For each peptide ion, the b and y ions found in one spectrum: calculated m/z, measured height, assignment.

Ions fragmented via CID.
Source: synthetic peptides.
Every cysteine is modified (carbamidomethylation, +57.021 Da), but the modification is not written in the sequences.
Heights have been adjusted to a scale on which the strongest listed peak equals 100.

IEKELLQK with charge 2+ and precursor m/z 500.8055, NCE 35
147.113 3 "y1", 243.134 25 "b2"
250.639 1 "b4 2+", 251.173 1 "y4 2+"
275.171 6 "y2", 307.181 1 "b5 2+"
371.229 20 "b3", 379.742 52 "y6 2+"
388.255 11 "y3", 427.753 1 "b7 2+"
444.263 26 "y7 2+", 613.356 9 "b5"
630.382 41 "y5", 726.440 11 "b6"
758.477 100 "y6", 854.498 16 "b7"
887.520 17 "y7"

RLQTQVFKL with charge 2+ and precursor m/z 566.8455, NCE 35
260.197 14 "y2", 270.192 1 "b2"
314.182 1 "b5 2+", 363.716 3 "b6 2+"
368.224 1 "y6 2+", 398.251 5 "b3"
407.265 11 "y3", 432.253 1 "y7 2+"
437.251 1 "b7 2+", 499.299 3 "b4"
501.298 3 "b8 2+", 506.334 3 "y4"
627.357 18 "b5", 634.392 1 "y5"
726.426 71 "b6", 735.440 2 "y6"
863.499 1 "y7", 873.494 100 "b7"
976.583 1 "y8", 1001.589 4 "b8"

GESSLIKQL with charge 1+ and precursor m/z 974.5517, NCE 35
274.103 1 "b3", 361.135 1 "b4"
388.255 20 "y3", 474.219 11 "b5"
501.340 8 "y4", 587.304 27 "b6"
614.424 2 "y5", 701.456 4 "y6"
715.398 9 "b7", 788.488 17 "y7"
843.457 100 "b8", 917.530 1 "y8"

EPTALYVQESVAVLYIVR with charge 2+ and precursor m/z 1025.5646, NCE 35
328.150 1 "b3", 387.271 14 "y3"
399.187 3 "b4", 510.316 1 "y9 2+"
512.271 8 "b5", 550.335 50 "y4"
574.837 1 "y10 2+", 663.419 85 "y5"
675.335 13 "b6", 688.401 2 "y12 2+"
762.487 39 "y6", 769.932 1 "y13 2+"
774.403 19 "b7", 826.475 2 "y14 2+"
833.524 70 "y7", 861.993 1 "y15 2+"
902.462 15 "b8", 912.517 5 "y16 2+"
932.593 20 "y8", 961.043 3 "y17 2+"
1019.625 27 "y9", 1031.504 3 "b9"
1118.536 6 "b10", 1148.667 43 "y10"
1217.605 8 "b11", 1276.726 100 "y11"
1288.642 11 "b12", 1375.794 74 "y12"
1387.710 16 "b13", 1500.794 15 "b14"
1538.858 56 "y13", 1651.942 9 "y14"
1663.858 5 "b15", 1722.979 2 "y15"
1776.942 3 "b16", 1876.010 4 "b17"

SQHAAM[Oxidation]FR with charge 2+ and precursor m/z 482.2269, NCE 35
175.119 2 "y1", 216.098 7 "b2"
248.119 1 "b5 2+", 270.634 1 "y4 2+"
306.152 1 "y5 2+", 322.187 3 "y2"
353.157 9 "b3", 374.682 100 "y6 2+"
395.171 1 "b7 2+", 424.194 10 "b4"
438.711 2 "y7 2+", 469.223 9 "y3"
495.231 2 "b5", 540.260 17 "y4"
611.297 27 "y5", 642.266 2 "b6"
748.356 29 "y6", 789.335 2 "b7"
876.414 1 "y7"

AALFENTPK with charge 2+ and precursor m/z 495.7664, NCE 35
143.081 1 "b2", 147.113 1 "y1"
244.166 7 "y2", 256.166 23 "b3"
345.213 5 "y3", 368.187 1 "y6 2+"
403.234 14 "b4", 424.729 100 "y7 2+"
459.256 11 "y4", 460.248 7 "y8 2+"
532.277 6 "b5", 588.299 37 "y5"
646.320 3 "b6", 735.367 77 "y6"
747.367 6 "b7", 844.420 1 "b8"
848.451 28 "y7", 919.488 1 "y8"

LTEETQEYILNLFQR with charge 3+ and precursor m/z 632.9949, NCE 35
215.139 7 "b2", 282.169 12 "y4 2+"
303.178 16 "y2", 339.190 5 "y5 2+"
344.182 5 "b3", 395.732 17 "y6 2+"
450.246 100 "y3", 452.274 16 "y7 2+"
473.224 17 "b4", 563.330 25 "y4"
574.272 13 "b5", 598.327 27 "y9 2+"
662.356 8 "y10 2+", 677.373 77 "y5"
702.330 14 "b6", 777.402 6 "y12 2+"
790.457 60 "y6", 831.373 16 "b7"
841.923 18 "y13 2+", 892.447 4 "y14 2+"
903.541 5 "y7", 994.436 62 "b8"
1066.604 3 "y8", 1107.520 43 "b9"
1220.604 7 "b10", 1334.647 6 "b11"

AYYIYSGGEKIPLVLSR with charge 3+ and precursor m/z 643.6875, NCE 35
235.108 3 "b2", 262.151 1 "y2"
294.197 4 "y5 2+", 342.724 100 "y6 2+"
375.235 5 "y3", 398.171 4 "b3"
399.266 2 "y7 2+", 463.313 1 "y8 2+"
474.303 37 "y4", 511.255 5 "b4"
556.345 2 "y10 2+", 566.769 21 "b10 2+"
584.856 3 "y11 2+", 587.388 22 "y5"
623.311 94 "b11 2+", 628.372 6 "y12 2+"
671.838 17 "b12 2+", 674.318 5 "b5"
684.440 91 "y6", 709.904 16 "y13 2+"
728.380 11 "b13 2+", 761.350 1 "b6"
766.446 16 "y14 2+", 777.914 6 "b14 2+"
797.524 2 "y7", 818.372 1 "b7"
834.456 2 "b15 2+", 847.977 58 "y15 2+"
875.393 1 "b8", 877.972 4 "b16 2+"
925.619 1 "y8", 929.509 1 "y16 2+"
1004.436 1 "b9", 1111.683 1 "y10"
1132.531 24 "b10", 1245.615 46 "b11"
1342.668 1 "b12", 1554.820 1 "b14"

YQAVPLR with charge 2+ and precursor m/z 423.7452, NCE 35
175.119 1 "y1", 278.184 1 "y5 2+"
288.203 1 "y2", 292.129 56 "b2"
342.214 3 "y6 2+", 363.166 13 "b3"
385.256 22 "y3", 462.235 10 "b4"
484.324 13 "y4", 555.361 100 "y5"
559.287 1 "b5", 672.372 1 "b6"
683.420 1 "y6"

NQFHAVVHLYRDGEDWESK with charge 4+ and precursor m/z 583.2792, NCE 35
182.097 1 "y3 2+", 234.145 9 "y2"
243.109 6 "b2", 275.137 1 "y4 2+"
332.650 1 "y5 2+", 349.174 1 "b6 2+"
363.187 1 "y3", 374.500 1 "y9 3+"
390.177 3 "b3", 397.172 1 "y6 2+"
403.877 1 "b10 3+", 455.911 2 "b11 3+"
467.238 8 "b8 2+", 483.196 2 "y8 2+"
494.253 5 "b12 3+", 512.236 18 "y12 3+"
513.260 3 "b13 3+", 523.780 5 "b9 2+"
527.236 4 "b4", 549.267 8 "y4"
556.274 8 "b14 3+", 578.281 1 "y14 3+"
594.617 8 "b15 3+", 598.273 2 "b5"
601.960 6 "y15 3+", 605.312 2 "b10 2+"
642.778 9 "y10 2+", 647.646 37 "y16 3+"
656.643 4 "b16 3+", 683.362 2 "b11 2+"
696.669 100 "y17 3+", 699.657 63 "b17 3+"
728.668 6 "b18 3+", 739.355 3 "y18 3+"
740.876 1 "b12 2+", 767.850 11 "y12 2+"
769.387 1 "b13 2+", 793.336 1 "y6"
796.410 4 "b7", 817.384 6 "y13 2+"
833.908 1 "b14 2+", 850.358 3 "y7"
866.918 5 "y14 2+", 891.421 4 "b15 2+"
902.437 14 "y15 2+", 933.469 1 "b8"
965.385 1 "y8", 984.461 6 "b16 2+"
1044.500 1 "y17 2+", 1092.498 1 "b18 2+"
1209.616 1 "b10", 1284.549 1 "y10"

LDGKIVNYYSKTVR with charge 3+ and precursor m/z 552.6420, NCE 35
175.119 4 "y1", 188.121 1 "y3 2+"
207.621 1 "b4 2+", 229.118 8 "b2"
252.169 1 "y4 2+", 274.187 2 "y2"
286.140 2 "b3", 295.685 3 "y5 2+"
375.235 15 "y3", 377.216 9 "y6 2+"
414.235 8 "b4", 452.250 4 "b8 2+"
458.748 10 "y7 2+", 503.330 10 "y4"
515.769 29 "y8 2+", 527.319 42 "b5"
565.304 34 "y9 2+", 590.362 44 "y5"
621.846 100 "y10 2+", 626.387 7 "b6"
641.346 2 "b11 2+", 685.893 10 "y11 2+"
714.404 68 "y12 2+", 740.430 10 "b7"
741.404 5 "b13 2+", 753.425 18 "y6"
771.917 20 "y13 2+", 903.493 12 "b8"
916.489 4 "y7", 1030.532 3 "y8"
1066.557 2 "b9", 1129.600 1 "y9"
1153.589 1 "b10", 1242.684 1 "y10"
1370.779 1 "y11"

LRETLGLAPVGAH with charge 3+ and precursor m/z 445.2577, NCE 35
156.077 1 "y1", 192.106 1 "y4 2+"
227.114 1 "y2", 240.632 29 "y5 2+"
250.645 1 "b4 2+", 270.192 1 "b2"
276.150 10 "y6 2+", 284.135 2 "y3"
307.187 1 "b5 2+", 332.692 1 "y7 2+"
335.698 1 "b6 2+", 361.203 3 "y8 2+"
383.204 7 "y4", 392.240 11 "b7 2+"
399.235 1 "b3", 417.745 1 "y9 2+"
427.758 100 "b8 2+", 468.269 1 "y10 2+"
476.285 1 "b9 2+", 480.257 61 "y5"
500.283 1 "b4", 525.819 1 "b10 2+"
532.790 1 "y11 2+", 551.294 8 "y6"
554.330 1 "b11 2+", 589.848 1 "b12 2+"
613.367 2 "b5", 664.378 1 "y7"
670.388 2 "b6", 721.399 1 "y8"
783.472 5 "b7", 834.483 1 "y9"
854.509 8 "b8", 935.531 1 "y10"